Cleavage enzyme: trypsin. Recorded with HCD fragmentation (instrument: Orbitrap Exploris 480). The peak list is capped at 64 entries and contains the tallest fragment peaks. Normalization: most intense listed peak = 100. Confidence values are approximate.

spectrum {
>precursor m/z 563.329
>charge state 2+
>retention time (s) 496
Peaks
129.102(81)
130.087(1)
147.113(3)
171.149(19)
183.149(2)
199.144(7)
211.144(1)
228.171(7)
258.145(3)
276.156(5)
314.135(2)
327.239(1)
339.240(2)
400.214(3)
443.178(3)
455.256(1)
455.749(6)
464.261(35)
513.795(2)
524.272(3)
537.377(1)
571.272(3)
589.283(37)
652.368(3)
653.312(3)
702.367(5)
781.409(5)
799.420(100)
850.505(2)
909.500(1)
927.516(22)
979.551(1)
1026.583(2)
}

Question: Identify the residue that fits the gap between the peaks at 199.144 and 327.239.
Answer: Observed 128.095, residue mass 128.095, matched to lysine (K).

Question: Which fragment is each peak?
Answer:
ion	m/z
y1	147.113
y2	276.156
y5	589.283
y6	702.367
y7	799.420
y7^2	400.214
y8	927.516
y8^2	464.261
y9	1026.583
y9^2	513.795
b2	199.144
b3	327.239
b5	537.377
b8	850.505
b9	979.551
y1-H2O	129.102
y1-NH3	130.087
y2-H2O	258.145
y5-H2O	571.272
y7-H2O	781.409
y8-H2O	909.500
y8-H2O^2	455.256
y8-NH3^2	455.749
a2	171.149
int(PL-CO)	183.149
int(PL)	211.144
int(VK)	228.171
int(PSE)	314.135
int(KPL)	339.240
int(PSEE)	443.178
int(PLPSE)	524.272
int(PLPSEE)	653.312

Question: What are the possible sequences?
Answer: VVKPLPSEEK 0.99

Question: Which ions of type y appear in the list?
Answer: y1, y2, y5, y6, y7, y8 and y9.

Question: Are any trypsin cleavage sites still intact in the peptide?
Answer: No, none.

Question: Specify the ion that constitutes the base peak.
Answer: It is y7 at m/z 799.420: the last 7 residues (PLPSEEK), charge 1+.